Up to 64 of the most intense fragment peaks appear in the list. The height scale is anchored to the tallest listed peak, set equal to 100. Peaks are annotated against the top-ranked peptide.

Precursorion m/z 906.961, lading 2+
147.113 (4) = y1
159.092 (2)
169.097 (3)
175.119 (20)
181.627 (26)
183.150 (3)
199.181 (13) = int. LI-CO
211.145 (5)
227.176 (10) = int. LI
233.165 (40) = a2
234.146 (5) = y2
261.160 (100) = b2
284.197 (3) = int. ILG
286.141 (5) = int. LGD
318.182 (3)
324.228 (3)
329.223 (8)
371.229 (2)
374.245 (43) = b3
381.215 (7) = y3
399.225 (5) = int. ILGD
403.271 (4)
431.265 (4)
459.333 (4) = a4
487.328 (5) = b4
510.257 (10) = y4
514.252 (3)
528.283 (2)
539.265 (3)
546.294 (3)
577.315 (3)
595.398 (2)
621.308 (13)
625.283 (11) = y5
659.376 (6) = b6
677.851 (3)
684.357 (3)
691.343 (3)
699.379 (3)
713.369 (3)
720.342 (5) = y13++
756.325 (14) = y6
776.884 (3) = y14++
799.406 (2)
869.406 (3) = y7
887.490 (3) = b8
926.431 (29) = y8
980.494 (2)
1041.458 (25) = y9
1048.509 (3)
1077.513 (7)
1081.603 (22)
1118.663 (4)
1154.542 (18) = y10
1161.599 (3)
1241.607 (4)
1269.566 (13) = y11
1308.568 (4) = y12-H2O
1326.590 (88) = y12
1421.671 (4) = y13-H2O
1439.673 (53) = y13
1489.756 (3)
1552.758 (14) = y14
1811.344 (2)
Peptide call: FLILGDLDGLMDEFSK - secure
Modified residues: none; Chemical formula: C83H129N17O26S; Monoisotopic mass: 1811.9015 Da; Explained intensity: 75%; Bond coverage: 14 of 15; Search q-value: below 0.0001; Protein: Nuclear pore complex protein (Nup107, G3GY25); Protein positions: 524-539; Taxon: Cricetulus griseus

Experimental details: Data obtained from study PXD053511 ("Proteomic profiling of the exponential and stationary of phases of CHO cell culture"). The origin of the sample is Cricetulus griseus. The sample: strain: CHO-K1GS (non-antibody producing); material: cell pellet; medium: CD FortiCHO with 4 mM L-glutamine; treatment: cycloheximide before harvest; dose: 100 µg/ml for 5 min; time: 96 h (exponential phase). Proteins were subjected to digestion with trypsin. Instrument: Orbitrap Eclipse (fragmentation by HCD).